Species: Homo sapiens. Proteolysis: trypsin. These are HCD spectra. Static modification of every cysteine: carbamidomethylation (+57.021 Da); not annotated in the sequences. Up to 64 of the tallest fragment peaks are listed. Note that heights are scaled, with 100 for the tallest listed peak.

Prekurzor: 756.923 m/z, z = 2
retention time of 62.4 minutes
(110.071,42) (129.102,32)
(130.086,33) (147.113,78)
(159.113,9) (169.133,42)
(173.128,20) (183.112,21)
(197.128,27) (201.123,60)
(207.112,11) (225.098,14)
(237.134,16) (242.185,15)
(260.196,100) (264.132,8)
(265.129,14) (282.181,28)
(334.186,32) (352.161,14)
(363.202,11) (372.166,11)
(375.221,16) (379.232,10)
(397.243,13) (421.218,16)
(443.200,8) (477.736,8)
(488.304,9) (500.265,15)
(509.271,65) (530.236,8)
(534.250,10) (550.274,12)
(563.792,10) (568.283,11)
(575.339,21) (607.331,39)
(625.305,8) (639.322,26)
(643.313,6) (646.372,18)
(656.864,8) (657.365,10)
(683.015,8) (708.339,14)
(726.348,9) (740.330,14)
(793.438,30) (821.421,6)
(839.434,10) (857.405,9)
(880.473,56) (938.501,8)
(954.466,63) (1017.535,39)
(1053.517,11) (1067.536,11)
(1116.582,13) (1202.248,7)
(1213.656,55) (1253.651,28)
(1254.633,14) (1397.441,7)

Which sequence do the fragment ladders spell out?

The precursor sits at m/z 756.923 with charge 2+, so the neutral mass is 1511.831 Da.

Series: y; read from: C-terminus; start: water plus a proton (19.018):
y1 147.113: +128.095 = K
y2 260.196: +113.083 = L/I
y3 375.221: +115.025 = a gap consistent with D
y4 488.304: +113.083 = L/I
y5 575.339: +87.035 = S
y6 646.372: +71.033 = A
y7 793.438: +147.066 = F
y8 880.473: +87.035 = S
y9 1017.535: +137.062 = H
y11 1213.656: +196.121 = a gap that could be P + V
From the last y ion up to MH+: 299.18 = a gap that could be L/I + W

The b ions, taken from the N-terminus, build up from a proton (1.007):
b2 201.123: +200.116 = a gap that could be L/I + S, or T + V
b4 397.243: +196.120 = a gap that could be P + V
b(n) 938.501: +541.258 = residues not identified by this step
b(n) 1253.651: +315.150 = residues not identified by this step
Remaining mass between the last b ion and MH+ - H2O: 241.18 = a gap that could be K + L/I

The complement of y 1213.656 lies 99.07 from b 201.123: V
The complement of y 1213.656 lies 97.05 from b 397.243: P
The complement of y 1017.535 lies 99.07 from b 397.243: V

From these steps alone: <200.116>VPVHSFASL<115.025>LK. Leu and Ile weigh the same, so both are written L.

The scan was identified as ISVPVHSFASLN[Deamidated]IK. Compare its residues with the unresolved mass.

IS accounts for the 200.116 gap (calc. 200.116).
N[Deamidated] accounts for the 115.025 gap (calc. 115.027).
The peptide's calculated mass is 1511.835 Da.

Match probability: 99%
Fragment ions:
mz,ion
110.071,imm H
129.102,y1-H2O
130.086,y1-NH3
147.113,y1
169.133,internal-VP-CO
173.128,a2
183.112,b2-H2O
197.128,internal-VP
201.123,b2
225.098,internal-HS
237.134,internal-VH
242.185,y2-H2O
260.196,y2
282.181,b3-H2O
334.186,internal-PVH
372.166,internal-HSF
375.221,y3
379.232,b4-H2O
397.243,b4
421.218,internal-PVHS
443.200,internal-HSFA
488.304,y4
500.265,y9-H2O²⁺
509.271,y9²⁺
568.283,internal-PVHSF
575.339,y5
607.331,y11²⁺
639.322,internal-PVHSFA
646.372,y6
656.864,y12²⁺
657.365,y12²⁺ isotope
793.438,y7
880.473,y8
938.501,b9
1017.535,y9
1213.656,y11
1253.651,b12